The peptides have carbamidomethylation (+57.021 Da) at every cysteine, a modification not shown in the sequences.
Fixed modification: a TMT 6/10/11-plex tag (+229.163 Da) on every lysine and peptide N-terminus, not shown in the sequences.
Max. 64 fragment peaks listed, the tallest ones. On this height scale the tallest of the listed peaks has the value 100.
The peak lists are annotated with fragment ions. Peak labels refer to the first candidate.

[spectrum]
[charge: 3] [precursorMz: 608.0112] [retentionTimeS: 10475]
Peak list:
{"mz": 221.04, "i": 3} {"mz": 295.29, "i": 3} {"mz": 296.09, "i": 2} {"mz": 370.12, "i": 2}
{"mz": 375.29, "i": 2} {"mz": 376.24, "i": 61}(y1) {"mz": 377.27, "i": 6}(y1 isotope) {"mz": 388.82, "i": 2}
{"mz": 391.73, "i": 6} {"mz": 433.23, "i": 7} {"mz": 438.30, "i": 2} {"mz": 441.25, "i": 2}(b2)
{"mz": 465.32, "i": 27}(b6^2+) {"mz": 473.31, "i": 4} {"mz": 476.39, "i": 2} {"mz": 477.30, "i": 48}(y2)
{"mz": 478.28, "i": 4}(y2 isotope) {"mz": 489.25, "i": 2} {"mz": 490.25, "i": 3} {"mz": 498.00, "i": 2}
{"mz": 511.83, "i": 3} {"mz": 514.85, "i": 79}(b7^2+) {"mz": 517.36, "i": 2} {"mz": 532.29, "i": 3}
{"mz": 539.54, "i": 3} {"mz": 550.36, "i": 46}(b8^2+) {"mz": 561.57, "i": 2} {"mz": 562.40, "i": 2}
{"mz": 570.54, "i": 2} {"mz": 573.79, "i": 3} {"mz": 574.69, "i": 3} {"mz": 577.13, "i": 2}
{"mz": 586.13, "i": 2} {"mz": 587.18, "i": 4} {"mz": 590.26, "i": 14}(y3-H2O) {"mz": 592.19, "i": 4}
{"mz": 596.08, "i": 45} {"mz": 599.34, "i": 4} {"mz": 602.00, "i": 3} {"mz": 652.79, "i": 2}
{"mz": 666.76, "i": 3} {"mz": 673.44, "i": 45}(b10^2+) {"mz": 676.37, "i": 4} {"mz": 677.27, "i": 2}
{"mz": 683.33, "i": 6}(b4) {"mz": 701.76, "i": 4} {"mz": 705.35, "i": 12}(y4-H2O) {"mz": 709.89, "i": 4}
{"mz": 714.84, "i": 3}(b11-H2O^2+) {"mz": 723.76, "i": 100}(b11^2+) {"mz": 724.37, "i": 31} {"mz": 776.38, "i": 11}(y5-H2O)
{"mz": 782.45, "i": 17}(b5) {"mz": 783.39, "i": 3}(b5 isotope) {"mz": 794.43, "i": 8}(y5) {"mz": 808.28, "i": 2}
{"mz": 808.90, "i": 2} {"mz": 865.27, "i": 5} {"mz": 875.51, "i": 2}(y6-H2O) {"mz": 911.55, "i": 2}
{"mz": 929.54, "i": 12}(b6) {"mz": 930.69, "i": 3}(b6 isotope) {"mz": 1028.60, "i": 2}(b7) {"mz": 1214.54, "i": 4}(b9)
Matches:
1. NPEIVFVADMTK [99%]
Formula: C77[13C]8H138N16[15N]2O23S; Cleavages seen: 9 of 11; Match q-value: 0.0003; Measured neutral mass: 1821.012 Da

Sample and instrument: In terms of species, the sample is from Homo sapiens. Proteolysis was carried out with trypsin. The measurements used Orbitrap Fusion Lumos as the mass spectrometer and CID for fragmentation. Fragments were measured at unit resolution, so match them within 0.5 m/z.